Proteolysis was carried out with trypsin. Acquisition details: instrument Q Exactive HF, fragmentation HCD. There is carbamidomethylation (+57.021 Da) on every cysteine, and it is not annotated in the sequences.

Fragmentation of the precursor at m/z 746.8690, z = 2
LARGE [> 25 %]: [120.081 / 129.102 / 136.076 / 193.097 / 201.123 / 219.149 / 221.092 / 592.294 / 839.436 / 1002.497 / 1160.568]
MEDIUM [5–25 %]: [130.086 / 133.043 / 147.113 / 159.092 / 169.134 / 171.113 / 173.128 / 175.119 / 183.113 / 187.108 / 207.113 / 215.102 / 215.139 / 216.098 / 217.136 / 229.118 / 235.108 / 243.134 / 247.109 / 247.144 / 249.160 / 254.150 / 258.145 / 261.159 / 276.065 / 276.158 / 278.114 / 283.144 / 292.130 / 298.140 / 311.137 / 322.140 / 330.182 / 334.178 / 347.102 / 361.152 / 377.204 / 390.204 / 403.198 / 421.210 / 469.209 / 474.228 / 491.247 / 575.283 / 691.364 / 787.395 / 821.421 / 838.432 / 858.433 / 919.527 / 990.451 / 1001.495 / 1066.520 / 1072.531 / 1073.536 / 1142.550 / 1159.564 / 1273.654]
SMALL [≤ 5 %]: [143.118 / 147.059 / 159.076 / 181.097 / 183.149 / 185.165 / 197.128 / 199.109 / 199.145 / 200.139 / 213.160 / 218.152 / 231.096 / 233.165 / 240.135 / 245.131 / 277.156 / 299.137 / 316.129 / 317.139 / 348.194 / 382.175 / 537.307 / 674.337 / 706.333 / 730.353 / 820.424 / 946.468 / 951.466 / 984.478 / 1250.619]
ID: GYLSAYFVTNTEK [0.99]
PTMs: none
Calculated monoisotopic mass: 1491.7246 Da
Matched intensity: 65%
Bond coverage: 11 of 12
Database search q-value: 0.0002
Order not fixed by the main ion series: G1-Y2
Fragment assignments:
- 136.076: Imm-Y
- 193.097: a2
- 120.081: Imm-F
- 221.092: b2
- 592.294: y5
- 1002.497: b9
- 129.102: y1-H2O
- 201.123: internal LS
- 219.149: internal FV-CO
- 838.432: y7
- 147.113: y1
- 691.364: y6
- 173.128: internal LS-CO
- 1001.495: y8
- 491.247: y4
- 1159.564: y10
- 334.178: b3
- 377.204: y3
- 183.113: internal LS-H2O
- 130.086: y1-NH3
- 247.144: internal FV
- 216.098: internal TN
- 322.140: internal SAY
- 1072.531: y9
- 403.198: b4-H2O
- 311.137: internal YF
- 330.182: internal FVT-H2O
- 258.145: y2-H2O
- 235.108: internal AY
- 283.144: internal YF-CO
- 249.160: internal YL-CO
- 276.158: y2
- 421.210: b4
- 469.209: internal SAYF
- 207.113: internal AY-CO
- 348.194: internal FVT
- 820.424: y7-H2O
- 984.478: b9-H2O
- 277.156: internal YL
- 159.076: internal SA
- 231.096: internal TE
- 674.337: y6-NH3
- 382.175: internal AYF